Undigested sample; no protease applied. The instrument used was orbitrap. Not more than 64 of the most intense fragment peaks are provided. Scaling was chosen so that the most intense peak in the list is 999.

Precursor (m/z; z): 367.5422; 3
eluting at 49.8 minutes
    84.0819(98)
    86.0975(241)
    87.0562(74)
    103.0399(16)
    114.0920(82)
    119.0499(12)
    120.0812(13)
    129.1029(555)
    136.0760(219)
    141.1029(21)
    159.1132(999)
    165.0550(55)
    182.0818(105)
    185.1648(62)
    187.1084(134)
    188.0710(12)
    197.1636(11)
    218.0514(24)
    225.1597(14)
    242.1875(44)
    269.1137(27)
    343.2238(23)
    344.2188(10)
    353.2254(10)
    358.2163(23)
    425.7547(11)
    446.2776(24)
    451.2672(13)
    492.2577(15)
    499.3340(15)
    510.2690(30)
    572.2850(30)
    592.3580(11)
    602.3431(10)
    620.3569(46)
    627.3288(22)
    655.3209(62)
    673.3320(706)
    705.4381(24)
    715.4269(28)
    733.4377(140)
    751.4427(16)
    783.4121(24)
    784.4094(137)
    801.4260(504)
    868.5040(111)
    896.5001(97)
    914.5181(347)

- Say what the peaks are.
  182.0818 y1+; 269.1137 y2+; 572.2850 y4+; 673.3320 y5+; 801.4260 y6+; 914.5181 y7+; 187.1084 b2+; 343.2238 b6++; 655.3209 y5-H2O+; 783.4121 y6-H2O+; 896.5001 y7-H2O+; 451.2672 b8-H2O++; 159.1132 a2+; 242.1875 internal LK; 492.2577 internal TRFS; 499.3340 internal LKTR; 84.0819 imm K-NH3; 86.0975 imm L/I; 120.0812 imm F; 136.0760 imm Y

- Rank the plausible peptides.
  SVLKTRFSY
Confidence in the match: firm

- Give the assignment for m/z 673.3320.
  Ion: y5+. m/z: 673.3320. Corresponds to the last 5 residues (TRFSY), charge 1+.

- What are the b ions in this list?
  b2 and b6.